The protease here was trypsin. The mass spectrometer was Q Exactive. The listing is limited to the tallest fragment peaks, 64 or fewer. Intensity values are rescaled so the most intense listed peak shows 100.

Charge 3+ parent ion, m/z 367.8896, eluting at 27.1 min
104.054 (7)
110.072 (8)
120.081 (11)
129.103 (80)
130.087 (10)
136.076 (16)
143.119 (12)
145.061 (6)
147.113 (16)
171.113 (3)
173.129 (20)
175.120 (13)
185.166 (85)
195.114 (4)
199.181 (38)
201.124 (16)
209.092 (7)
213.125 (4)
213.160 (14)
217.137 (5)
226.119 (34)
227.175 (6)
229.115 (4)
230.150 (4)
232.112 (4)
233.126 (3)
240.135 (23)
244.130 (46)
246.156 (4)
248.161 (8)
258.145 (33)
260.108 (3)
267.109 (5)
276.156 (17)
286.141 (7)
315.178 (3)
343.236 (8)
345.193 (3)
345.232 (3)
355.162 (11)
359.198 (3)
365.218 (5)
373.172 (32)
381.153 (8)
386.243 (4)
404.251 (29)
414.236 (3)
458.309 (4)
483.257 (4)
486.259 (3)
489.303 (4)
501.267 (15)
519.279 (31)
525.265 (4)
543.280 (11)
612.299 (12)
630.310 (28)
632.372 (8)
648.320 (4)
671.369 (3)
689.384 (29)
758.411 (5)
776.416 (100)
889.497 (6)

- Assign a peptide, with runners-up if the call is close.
    VIISGIDKEK 0.99

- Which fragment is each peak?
  129.103 y1-H2O, 130.087 y1-NH3, 143.119 internal-GI-CO, 145.061 internal-SG, 147.113 y1, 171.113 internal-GI, 173.129 internal-IS-CO, 185.166 a2, 199.181 internal-II-CO, 201.124 internal-IS, 213.160 b2, 227.175 internal-II, 244.130 internal-DK, 258.145 y2-H2O, 276.156 y2, 286.141 internal-GID, 345.193 y6++, 355.162 internal-DKE-H2O, 373.172 internal-DKE, 386.243 y3-H2O, 404.251 y3, 414.236 internal-GIDK, 486.259 internal-IDKE, 501.267 y4-H2O, 519.279 y4, 671.369 y6-H2O, 689.384 y6, 758.411 y7-H2O, 776.416 y7, 889.497 y8

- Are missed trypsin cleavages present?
  Cleavage was missed after K8, for a total of 1.